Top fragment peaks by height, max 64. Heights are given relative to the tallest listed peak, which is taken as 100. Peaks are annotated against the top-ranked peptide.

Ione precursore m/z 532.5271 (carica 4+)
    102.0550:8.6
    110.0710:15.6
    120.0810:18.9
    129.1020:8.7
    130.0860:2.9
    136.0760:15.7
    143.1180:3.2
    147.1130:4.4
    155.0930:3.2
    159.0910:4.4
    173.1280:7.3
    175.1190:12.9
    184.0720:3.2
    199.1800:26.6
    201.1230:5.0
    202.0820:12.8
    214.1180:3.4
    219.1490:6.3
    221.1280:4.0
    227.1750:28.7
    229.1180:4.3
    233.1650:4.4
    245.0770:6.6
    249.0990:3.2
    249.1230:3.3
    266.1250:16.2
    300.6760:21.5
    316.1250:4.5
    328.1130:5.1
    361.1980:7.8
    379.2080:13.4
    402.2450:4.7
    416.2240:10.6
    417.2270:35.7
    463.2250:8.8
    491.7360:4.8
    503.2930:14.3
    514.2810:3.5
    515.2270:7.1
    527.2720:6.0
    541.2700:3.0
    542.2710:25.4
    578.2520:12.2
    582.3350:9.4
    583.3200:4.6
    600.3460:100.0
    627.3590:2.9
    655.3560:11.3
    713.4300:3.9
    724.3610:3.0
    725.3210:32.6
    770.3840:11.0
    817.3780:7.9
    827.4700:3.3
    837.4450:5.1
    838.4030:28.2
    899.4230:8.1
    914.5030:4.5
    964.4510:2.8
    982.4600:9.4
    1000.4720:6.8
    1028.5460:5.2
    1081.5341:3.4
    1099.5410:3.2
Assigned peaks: 175.1190 (y1 +R), 402.2450 (y3 +NL), 503.2930 (y4 +T), 600.3460 (y5 +P), 300.6760 (y5^2), 713.4300 (y6 +I), 827.4700 (y7 +N), 914.5030 (y8 +S), 1028.5460 (y9 +N), 266.1250 (b2 +HQ), 379.2080 (b3 +L), 542.2710 (b4 +Y), 655.3560 (b5 +I), 770.3840 (b6 +D), 899.4230 (b7 +E), 1000.4720 (b8 +T), 1099.5410 (b9 +V), 582.3350 (y5-H2O), 583.3200 (y5-NH3), 249.0990 (b2-NH3), 361.1980 (b3-H2O), 982.4600 (b8-H2O), 491.7360 (b8-H2O^2), 1081.5341 (b9-H2O), 541.2700 (b9-H2O^2), 627.3590 (a5), 173.1280 (internal TV-CO), 184.0720 (internal NS-H2O), 201.1230 (internal TV), 202.0820 (internal NS), 214.1180 (internal VN), 229.1180 (internal ID), 245.0770 (internal DE), 316.1250 (internal NSN), 102.0550 (E immonium), 110.0710 (H immonium), 136.0760 (Y immonium)
Candidate: HQLYIDETVNSNIPTNLR - 0.99
Mods: none
Elemental formula: C92H147N27O31
Monoisotopic mass: 2126.0756 Da
Matched intensity: 58%
Cleavages seen: 15 of 17
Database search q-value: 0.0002
Organism: Homo sapiens

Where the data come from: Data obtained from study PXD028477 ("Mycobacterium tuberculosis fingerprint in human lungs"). Organisms in this study: Homo sapiens and Mycobacterium tuberculosis H37Rv. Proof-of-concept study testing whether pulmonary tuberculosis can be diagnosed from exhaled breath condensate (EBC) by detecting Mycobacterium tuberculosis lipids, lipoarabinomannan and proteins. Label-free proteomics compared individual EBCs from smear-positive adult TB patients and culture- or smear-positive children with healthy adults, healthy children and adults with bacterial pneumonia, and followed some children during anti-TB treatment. Conditions of this sample: material: exhaled breath condensate; extract: total protein, trypsin digest. The proteins were cleaved with trypsin. The data come from Q Exactive HF-X.